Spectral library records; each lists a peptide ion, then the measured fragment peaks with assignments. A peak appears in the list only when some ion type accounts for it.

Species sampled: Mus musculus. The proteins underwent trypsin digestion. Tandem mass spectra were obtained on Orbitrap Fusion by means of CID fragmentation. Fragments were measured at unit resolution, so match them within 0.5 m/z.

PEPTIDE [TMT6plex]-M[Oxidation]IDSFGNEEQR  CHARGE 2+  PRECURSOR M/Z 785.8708
303.37	22	y2
432.36	7	y3
541.47	58	y9^2
605.44	50	b3
732.27	8	y6
966.53	100	y8
967.55	9	y8 13C
1081.48	10	y9
1139.64	14	b8
1268.77	15	b9
Assignment confidence: 99%

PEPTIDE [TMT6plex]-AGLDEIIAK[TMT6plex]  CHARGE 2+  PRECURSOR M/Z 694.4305
273.29	6	a1
301.23	9	b1
358.37	10	b2
376.43	25	y1
443.55	9	a3
447.36	41	y2
448.28	2	y2 13C
471.47	11	b3
560.45	45	y3
586.41	100	b4
673.48	27	y4
685.54	14	p-H2O^2
687.41	4	a5
715.41	26	b5
784.66	8	y5-H2O
800.61	7	a6
802.59	82	y5
803.54	5	y5 13C
828.64	23	b6
900.56	2	y6-NH3
917.61	25	y6
941.69	21	b7
942.57	2	b7 13C
1012.81	18	b8 or y7-H2O
1030.77	7	y7
1087.79	21	y8
Assignment confidence: 99%

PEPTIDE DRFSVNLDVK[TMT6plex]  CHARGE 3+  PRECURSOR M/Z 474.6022
272.26	4	b2
352.37	4	y4^2
360.46	3	b6^2
376.32	100	y1
377.23	4	y1 13C
416.80	10	b7^2
506.37	8	b4
515.00	11	b9-H2O^2
523.88	45	b9^2
572.42	3	y3-H2O
590.45	29	y3
591.26	2	y3 13C
605.30	15	b5
606.11	2	b5 13C
703.52	2	y4
719.40	18	b6
720.45	3	b6 13C
832.61	4	b7
930.54	2	b8-NH3
947.56	14	b8
Assignment confidence: 99%